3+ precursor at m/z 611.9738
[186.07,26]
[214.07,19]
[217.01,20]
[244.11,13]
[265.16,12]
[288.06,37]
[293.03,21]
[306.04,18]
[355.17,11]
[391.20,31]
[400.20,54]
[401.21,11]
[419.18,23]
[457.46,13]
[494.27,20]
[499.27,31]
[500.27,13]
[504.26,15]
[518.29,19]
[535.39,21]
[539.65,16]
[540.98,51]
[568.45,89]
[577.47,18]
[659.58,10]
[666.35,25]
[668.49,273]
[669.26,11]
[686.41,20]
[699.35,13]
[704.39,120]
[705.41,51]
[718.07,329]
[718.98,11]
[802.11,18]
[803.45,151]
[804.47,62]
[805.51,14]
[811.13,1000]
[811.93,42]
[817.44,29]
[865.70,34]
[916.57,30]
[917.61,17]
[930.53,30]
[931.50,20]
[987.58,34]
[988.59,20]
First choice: NVWVLSGFQHGDAFTR [very high]
PTMs: none; Formula: C84H120N24O23; Calculated mass: 1832.8958 Da; Precursor mass error: +2.0 ppm; Matched intensity: 70%; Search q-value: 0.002; Species: Mesomycoplasma hyopneumoniae; Order taken from the database: N1-V2, L5-S6, G7-Q9, G11-D12, A13-R16
Interpreted peaks: 494.27 is y4, 666.35 is y6, 803.45 is y7, 568.45 is y10²⁺, 668.49 is y12²⁺, 718.07 is y13²⁺, 811.13 is y14²⁺, 400.20 is b3, 499.27 is b4, 186.07 is a2, 401.21 is b3 13C, 500.27 is b4 13C, 804.47 is y7 13C

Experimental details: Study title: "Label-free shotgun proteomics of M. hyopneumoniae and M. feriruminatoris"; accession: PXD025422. Species in the dataset: Mesomycoplasma hyopneumoniae 232 and Mycoplasma feriruminatoris. Sample conditions: strain: 232; material: cells; medium: Hayflick medium without glucose with 0.5% sodium pyruvate; time: 48 h growth. Enzymatic digestion was performed using trypsin. Mass spectrometer: LTQ Orbitrap Velos. Fragmentation method: CID. Expect fragment mass errors of up to 0.5 m/z.